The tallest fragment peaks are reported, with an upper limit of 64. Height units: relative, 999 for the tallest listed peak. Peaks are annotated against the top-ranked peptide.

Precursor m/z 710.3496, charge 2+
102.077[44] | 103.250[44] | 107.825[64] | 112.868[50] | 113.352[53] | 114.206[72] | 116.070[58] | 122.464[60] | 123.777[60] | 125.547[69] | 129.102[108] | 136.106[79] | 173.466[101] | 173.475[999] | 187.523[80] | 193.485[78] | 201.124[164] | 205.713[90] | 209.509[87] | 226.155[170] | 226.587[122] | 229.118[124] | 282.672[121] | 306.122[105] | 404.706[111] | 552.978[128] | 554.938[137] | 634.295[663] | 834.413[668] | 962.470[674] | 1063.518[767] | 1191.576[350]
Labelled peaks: y9 1063.52, y8 962.47, y7 834.41, y5 634.30, y11 1191.58, a2 201.12, b2 229.12
Sequence: VEGATQSLAEQMR 90%
Formula: C57H98N18O22S | Monoisotopic mass: 1418.6824 Da | Protein's organism: Homo sapiens | Measured neutral mass: 1418.685 Da | Residues whose order the peaks leave open: V1-E2, G3-A4, S7-L8, A9-R13

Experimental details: Sample organism: Homo sapiens. Cells lysed, HLA-DQ purified with anti-DQ antibody (SPV-L3), peptides eluted with acetic acid, RP-HPLC fractionated, concatenated fractions analysed by nanoLC on Orbitrap Fusion, data-dependent acquisition. Recorded for this sample: material: B lymphoblastoid cells (EBV-transformed), HLA-DQ8 immunopurified peptides; extract: anti-HLA-DQ immunoaffinity, acid elution. Proteolytic digestion was not part of the sample preparation. Instrument for these spectra: Orbitrap Fusion.